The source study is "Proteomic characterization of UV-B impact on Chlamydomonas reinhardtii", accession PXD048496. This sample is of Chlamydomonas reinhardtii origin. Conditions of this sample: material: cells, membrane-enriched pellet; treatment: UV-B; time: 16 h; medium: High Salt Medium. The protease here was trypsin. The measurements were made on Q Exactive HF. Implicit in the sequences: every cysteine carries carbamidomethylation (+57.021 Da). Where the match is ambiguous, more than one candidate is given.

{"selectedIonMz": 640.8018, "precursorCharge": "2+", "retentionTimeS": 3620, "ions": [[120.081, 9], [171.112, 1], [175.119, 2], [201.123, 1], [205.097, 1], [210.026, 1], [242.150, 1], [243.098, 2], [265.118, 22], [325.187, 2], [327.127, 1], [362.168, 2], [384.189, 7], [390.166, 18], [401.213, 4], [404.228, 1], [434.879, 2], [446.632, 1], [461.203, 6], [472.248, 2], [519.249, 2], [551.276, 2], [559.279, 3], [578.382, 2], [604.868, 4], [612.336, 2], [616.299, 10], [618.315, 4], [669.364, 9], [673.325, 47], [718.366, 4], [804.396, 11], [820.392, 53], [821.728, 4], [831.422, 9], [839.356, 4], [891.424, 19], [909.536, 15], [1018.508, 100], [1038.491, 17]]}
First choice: [+27.9949]-DVFAFGGSAPER
Confidence: 0.85
Not ruled out: none
Modified residues: formylation on the N-terminus; Elemental formula: C57H81N15O19; Calculated mass: 1279.5833 Da; Error: +4.5 ppm; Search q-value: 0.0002; Protein's organism: Chlamydomonas reinhardtii; Precursor neutral mass: 1279.589 Da
Peak assignments:
* 120.081 = imm F
* 175.119 = y1
* 205.097 = int FG
* 243.098 = b2
* 362.168 = a3
* 384.189 = y3-NH3
* 390.166 = b3
* 401.213 = y3
* 461.203 = b4
* 472.248 = y4
* 559.279 = y5
* 616.299 = y6
* 673.325 = y7
* 820.392 = y8
* 891.424 = y9
* 1038.491 = y10